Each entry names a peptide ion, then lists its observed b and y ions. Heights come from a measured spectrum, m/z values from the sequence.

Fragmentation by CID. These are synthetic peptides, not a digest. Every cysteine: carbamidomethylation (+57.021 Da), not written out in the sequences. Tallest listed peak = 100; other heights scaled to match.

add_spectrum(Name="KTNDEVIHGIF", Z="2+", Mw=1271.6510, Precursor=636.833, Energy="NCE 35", mz=[279.170,336.192,459.220,469.241,473.251,497.751,554.293,586.335,588.262,685.403,687.331,800.415,814.446,929.473,937.474,994.495,1043.516,1144.563], abundance=[1.0,1.0,10.0,23.0,16.0,100.0,74.0,6.0,2.0,3.0,6.0,26.0,9.0,2.0,15.0,5.0,4.0,13.0], assignment=["y2","y3","b4","b8²⁺","y4","b9²⁺","b10²⁺","y5","b5","y6","b6","b7","y7","y8","b8","b9","y9","y10"])

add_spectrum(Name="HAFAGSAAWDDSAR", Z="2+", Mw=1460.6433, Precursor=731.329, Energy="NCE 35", mz=[209.103,333.188,356.172,357.172,427.209,446.201,448.215,450.212,484.230,489.717,507.725,518.228,553.747,563.242,565.239,571.262,608.755,627.281,642.299,644.273,662.799,713.337,749.321,820.358,891.396,899.416,978.428,1014.443,1035.449,1106.486,1129.470,1216.502,1253.555,1287.539,1324.592], abundance=[10.0,13.0,16.0,6.0,15.0,3.0,14.0,2.0,11.0,5.0,2.0,3.0,4.0,8.0,2.0,9.0,2.0,3.0,22.0,6.0,3.0,89.0,20.0,24.0,18.0,9.0,16.0,13.0,51.0,53.0,13.0,1.0,100.0,7.0,15.0], assignment=["b2","y3","b3","b8²⁺","b4","y8²⁺","y4","b9²⁺","b5","y9²⁺","b10²⁺","y10²⁺","y11²⁺","y5","b11²⁺","b6","b12²⁺","y12²⁺","b7","b13²⁺","y13²⁺","b8","y6","y7","y8","b9","y9","b10","y10","y11","b11","b12","y12","b13","y13"])

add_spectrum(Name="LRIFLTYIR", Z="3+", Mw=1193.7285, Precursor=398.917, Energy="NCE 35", mz=[226.137,276.661,288.203,322.218,333.203,372.742,383.277,451.266,454.274,530.345,552.314,643.429,744.477], abundance=[23.1,61.5,38.5,61.5,15.4,100.0,7.7,76.9,15.4,23.1,76.9,30.8,7.7], assignment=["y3²⁺","y4²⁺","y2","b5²⁺","y5²⁺","b6²⁺","b3","y3","b7²⁺","b4","y4","b5","b6"])

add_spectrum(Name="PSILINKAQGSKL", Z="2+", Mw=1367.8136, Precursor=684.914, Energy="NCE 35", mz=[260.197,298.176,347.229,366.224,383.745,404.250,411.260,423.246,479.788,483.293,511.803,524.344,532.309,536.330,555.319,592.872,603.346,619.367,636.388,638.387,731.441,766.482,837.519,845.484,958.568,965.578,1022.599,1071.652,1109.631,1184.736,1237.726,1271.768], abundance=[9.0,26.0,4.0,2.0,6.0,17.0,36.0,2.0,6.0,6.0,3.0,25.0,11.0,23.0,19.0,57.0,32.0,100.0,21.0,13.0,18.0,14.0,16.0,95.0,72.0,33.0,12.0,34.0,32.0,6.0,1.0,2.0], assignment=["y2","b3","y3","y7²⁺","b7²⁺","y4","b4","y8²⁺","y9²⁺","b9²⁺","b10²⁺","b5","y5","y10²⁺","b11²⁺","y11²⁺","y6","b12²⁺","y12²⁺","b6","y7","b7","b8","y8","y9","b9","b10","y10","b11","y11","b12","y12"])

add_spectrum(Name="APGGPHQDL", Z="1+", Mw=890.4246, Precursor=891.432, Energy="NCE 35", mz=[375.187,512.246,517.252,609.299,645.310,666.321,723.342,760.337,820.395], abundance=[2.0,14.0,12.0,20.0,26.0,42.0,100.0,26.0,14.0], assignment=["y3","y4","b6","y5","b7","y6","y7","b8","y8"])

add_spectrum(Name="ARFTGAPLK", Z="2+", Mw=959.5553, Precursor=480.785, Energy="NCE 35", mz=[147.113,228.146,260.197,302.664,351.190,357.250,375.214,407.732,428.287,445.266,533.283,586.356,604.320,701.373,733.424,814.457], abundance=[11.0,3.0,4.0,3.0,32.0,38.0,1.0,1.0,2.0,1.0,5.0,5.0,100.0,4.0,11.0,81.0], assignment=["y1","b2","y2","b6²⁺","b7²⁺","y3","b3","b8²⁺","y4","y8²⁺","b5","y6","b6","b7","y7","b8"])

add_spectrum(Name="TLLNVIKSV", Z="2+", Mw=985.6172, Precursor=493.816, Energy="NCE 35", mz=[205.118,215.139,328.223,333.213,386.750,391.760,435.276,442.266,443.292,446.297,541.334,545.366,654.419,659.409,772.493,782.513,869.545], abundance=[35.0,51.0,18.0,41.0,17.0,3.0,23.0,10.0,4.0,56.0,33.0,15.0,42.0,48.0,100.0,43.0,19.0], assignment=["y2","b2","b3","y3","y7²⁺","b7²⁺","b8²⁺","b4","y8²⁺","y4","b5","y5","b6","y6","y7","b7","b8"])

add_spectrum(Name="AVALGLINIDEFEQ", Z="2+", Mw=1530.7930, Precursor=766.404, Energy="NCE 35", mz=[242.150,276.119,355.234,412.255,423.187,525.340,552.230,638.424,667.257,752.466,780.341,865.551,894.384,980.578,1007.468,1109.620,1120.552,1177.573,1256.688,1290.658,1385.731], abundance=[2.0,5.0,4.0,4.0,12.0,36.0,8.0,75.0,63.0,14.0,14.0,63.0,100.0,7.0,42.0,22.0,4.0,17.0,21.0,10.0,41.0], assignment=["b3","y2","b4","b5","y3","b6","y4","b7","y5","b8","y6","b9","y7","b10","y8","b11","y9","y10","b12","y11","b13"])

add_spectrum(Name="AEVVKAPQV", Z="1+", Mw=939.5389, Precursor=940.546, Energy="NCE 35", mz=[300.155,343.198,399.224,414.235,527.319,542.330,598.356,641.398,695.409,740.466,823.467], abundance=[6.0,3.0,13.0,5.0,16.0,11.0,100.0,3.0,1.0,4.0,7.0], assignment=["b3","y3","b4","y4","b5","y5","b6","y6","b7","y7","b8"])

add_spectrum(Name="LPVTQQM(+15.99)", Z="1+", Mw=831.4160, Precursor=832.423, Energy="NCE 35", mz=[294.112,310.213,411.260,422.170,523.218,539.319,622.286,667.377,719.339], abundance=[22.0,5.0,6.0,10.0,59.0,60.0,13.0,100.0,32.0], assignment=["y2","b3","b4","y3","y4","b5","y5","b6","y6"])

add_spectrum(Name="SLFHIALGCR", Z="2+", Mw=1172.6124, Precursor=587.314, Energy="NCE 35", mz=[175.119,201.123,335.150,348.192,392.171,413.721,485.251,487.255,505.255,543.797,576.292,598.335,669.372,689.376,782.456,826.435,839.477,973.504,999.508], abundance=[1.0,3.0,4.0,2.0,28.0,54.0,32.0,69.0,22.0,5.0,100.0,34.0,19.0,61.0,17.0,28.0,3.0,11.0,3.0], assignment=["y1","b2","y2","b3","y3","y7²⁺","b4","y8²⁺","y4","y9²⁺","y5","b5","b6","y6","b7","y7","b8","y8","b9"])

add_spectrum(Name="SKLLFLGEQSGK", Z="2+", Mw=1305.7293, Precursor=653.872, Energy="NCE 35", mz=[204.134,216.134,291.166,329.218,419.225,442.302,548.267,589.371,605.289,610.356,702.455,718.373,759.476,865.441,888.519,978.525,1016.578,1091.609,1103.609,1160.631], abundance=[1.0,16.0,5.0,19.0,9.0,36.0,10.0,33.0,85.0,6.0,45.0,58.0,6.0,100.0,9.0,70.0,6.0,70.0,5.0,3.0], assignment=["y2","b2","y3","b3","y4","b4","y5","b5","y6","y11²⁺","b6","y7","b7","y8","b8","y9","b9","y10","b10","b11"])

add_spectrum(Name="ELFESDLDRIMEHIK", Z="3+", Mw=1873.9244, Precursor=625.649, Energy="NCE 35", mz=[243.134,260.197,329.173,385.715,397.256,463.766,521.279,526.298,553.262,577.821,609.804,635.335,657.339,678.851,743.372,770.423,808.375,816.906,864.917,873.448], abundance=[4.0,3.0,2.0,1.0,3.0,8.0,13.0,9.0,1.0,14.0,2.0,19.0,15.0,90.0,100.0,3.0,2.0,78.0,2.0,2.0], assignment=["b2","y2","y5²⁺","y6²⁺","y3","y7²⁺","y8²⁺","y4","b9²⁺","y9²⁺","b10²⁺","y10²⁺","y5","y11²⁺","y12²⁺","y6","b13²⁺","y13²⁺","b14²⁺","y14²⁺"])

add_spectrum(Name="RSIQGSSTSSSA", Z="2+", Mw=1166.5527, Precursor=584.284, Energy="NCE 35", mz=[177.087,244.140,264.119,315.172,351.151,357.224,409.212,452.199,452.728,485.283,496.244,539.231,539.760,542.305,626.263,629.337,683.284,716.369,811.343,817.416,904.448,924.427,991.480,1011.459], abundance=[13.2,5.3,10.5,7.9,15.8,23.7,5.3,21.1,21.1,73.7,23.7,26.3,100.0,23.7,7.9,47.4,50.0,18.4,26.3,55.3,71.0,5.3,76.3,5.3], assignment=["y2","b2","y3","b6²⁺","y4","b3","b8²⁺","y5","b9²⁺","b4","b10²⁺","y6","b11²⁺","b5","y7","b6","y8","b7","y9","b8","b9","y10","b10","y11"])